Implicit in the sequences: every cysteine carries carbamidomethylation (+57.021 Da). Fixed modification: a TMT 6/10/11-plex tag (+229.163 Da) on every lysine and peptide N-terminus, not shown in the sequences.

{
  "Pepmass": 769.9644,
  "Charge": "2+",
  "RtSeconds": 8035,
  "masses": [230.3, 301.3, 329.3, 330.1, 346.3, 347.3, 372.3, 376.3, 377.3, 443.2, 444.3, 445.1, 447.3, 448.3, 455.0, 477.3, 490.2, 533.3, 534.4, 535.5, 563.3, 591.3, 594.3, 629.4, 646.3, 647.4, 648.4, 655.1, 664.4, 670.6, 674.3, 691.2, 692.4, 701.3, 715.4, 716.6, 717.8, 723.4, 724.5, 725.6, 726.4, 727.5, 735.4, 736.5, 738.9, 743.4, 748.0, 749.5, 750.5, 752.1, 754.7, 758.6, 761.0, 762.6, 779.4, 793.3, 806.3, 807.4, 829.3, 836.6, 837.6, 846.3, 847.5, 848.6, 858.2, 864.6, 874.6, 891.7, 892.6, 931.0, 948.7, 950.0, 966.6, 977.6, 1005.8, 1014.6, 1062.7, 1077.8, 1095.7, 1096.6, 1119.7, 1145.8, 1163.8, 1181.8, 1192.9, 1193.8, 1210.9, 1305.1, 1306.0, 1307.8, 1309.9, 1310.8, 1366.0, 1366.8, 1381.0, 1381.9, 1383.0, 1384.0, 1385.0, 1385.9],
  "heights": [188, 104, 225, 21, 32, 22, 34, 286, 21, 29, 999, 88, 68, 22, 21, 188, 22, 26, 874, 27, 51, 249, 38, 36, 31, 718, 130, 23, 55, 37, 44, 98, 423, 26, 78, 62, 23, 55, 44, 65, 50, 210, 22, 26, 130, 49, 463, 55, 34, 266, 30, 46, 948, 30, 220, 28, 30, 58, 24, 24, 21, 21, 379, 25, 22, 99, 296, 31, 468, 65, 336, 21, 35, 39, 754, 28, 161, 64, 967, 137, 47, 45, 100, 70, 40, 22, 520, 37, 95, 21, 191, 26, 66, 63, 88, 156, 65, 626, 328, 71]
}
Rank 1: VDFTSILGTK
Estimated confidence: 99%
PTMs: only the fixed ones; Precursor error: +1.4 ppm; Explained intensity: 66%; Cleavages seen: 9 of 9; From protein: SNW/SKI-interacting protein A (PAPYR_106, A0ABQ8UUV9); Location: 48-57; Precursor neutral mass: 1537.914 Da; Order taken from the database: none
Fragment annotation:
a1: 301.3
b1: 329.3
y1: 376.3
y1 13C: 377.3
b2: 444.3
y2: 477.3
y3: 534.4
y3 13C: 535.5
b3: 591.3
y4: 647.4
y4 13C: 648.4
a4: 664.4
b4-H2O: 674.3
b4: 692.4
precursor-H2O^2+: 761.0
b5: 779.4
y6: 847.5
y6 13C: 848.6
a6: 864.6
b6-H2O: 874.6
b6: 892.6
y7: 948.7
a7: 977.6
b7: 1005.8
b8: 1062.7
y8-H2O: 1077.8
y8: 1095.7
y8 13C: 1096.6
b9: 1163.8
y9: 1210.9

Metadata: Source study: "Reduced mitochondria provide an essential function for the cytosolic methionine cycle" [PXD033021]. Species sampled: Paratrimastix pyriformis. The sample: material: cells; tmt channels: differential centrifugation subcellular fractions (LOPIT). Peptides were generated by digestion with trypsin. Setup: Orbitrap Fusion, CID. Low-resolution MS/MS; allow 0.5 m/z on fragment masses.